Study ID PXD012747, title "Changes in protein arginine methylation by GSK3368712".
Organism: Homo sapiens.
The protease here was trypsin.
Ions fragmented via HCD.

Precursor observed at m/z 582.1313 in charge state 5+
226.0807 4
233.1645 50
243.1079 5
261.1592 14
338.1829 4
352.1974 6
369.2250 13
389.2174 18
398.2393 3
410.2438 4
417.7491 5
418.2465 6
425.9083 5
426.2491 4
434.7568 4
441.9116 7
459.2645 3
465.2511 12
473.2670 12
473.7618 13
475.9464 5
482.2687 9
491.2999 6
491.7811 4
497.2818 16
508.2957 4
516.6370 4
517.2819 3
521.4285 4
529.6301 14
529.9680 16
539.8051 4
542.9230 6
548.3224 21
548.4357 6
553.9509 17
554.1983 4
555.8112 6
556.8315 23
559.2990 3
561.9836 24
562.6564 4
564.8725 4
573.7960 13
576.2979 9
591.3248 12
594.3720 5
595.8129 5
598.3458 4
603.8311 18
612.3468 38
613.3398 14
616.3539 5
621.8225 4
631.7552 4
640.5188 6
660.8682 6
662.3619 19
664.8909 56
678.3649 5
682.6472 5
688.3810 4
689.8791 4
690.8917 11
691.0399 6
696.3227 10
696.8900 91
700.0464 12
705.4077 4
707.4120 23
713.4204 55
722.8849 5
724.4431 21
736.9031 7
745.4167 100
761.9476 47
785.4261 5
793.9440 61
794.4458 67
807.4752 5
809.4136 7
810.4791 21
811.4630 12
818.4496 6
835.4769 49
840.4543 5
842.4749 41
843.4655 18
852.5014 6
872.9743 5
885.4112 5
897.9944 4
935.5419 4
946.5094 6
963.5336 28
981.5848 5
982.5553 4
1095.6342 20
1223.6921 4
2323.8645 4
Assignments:
mz,ion
233.1645,a2
243.1079,internal NQ
261.1592,b2
352.1974,y3-17
369.2250,y3
389.2174,b3
426.2491,b7-17(2+)
434.7568,b7(2+)
491.2999,b8(2+)
497.2818,y13(3+)
529.6301,y14(3+)
529.9680,y14(3+)+i
539.8051,b9-17(2+)
548.3224,b9(2+)
561.9836,y15(3+)
603.8311,b10-17(2+)
612.3468,b10(2+)
660.8682,b11(2+)
664.8909,y12-64(2+)
688.3810,y12-17(2+)
696.8900,y12(2+)
713.4204,y13-64(2+)
736.9031,y13-17(2+)
745.4167,y13(2+)
761.9476,y14-64(2+)
785.4261,y14-17(2+)
793.9440,y14(2+)
794.4458,y14(2+)+i
842.4749,y15(2+)
885.4112,y8
897.9944,y16-17(2+)
963.5336,y17(2+)
981.5848,b8
1095.6342,b9
1223.6921,b10
Interpretation: FIQPR[Dimethyl]PTLNQPPPPLIR[Dimethyl]PANSM[Oxidation]PPR
Confidence in the match: unlikely, 35%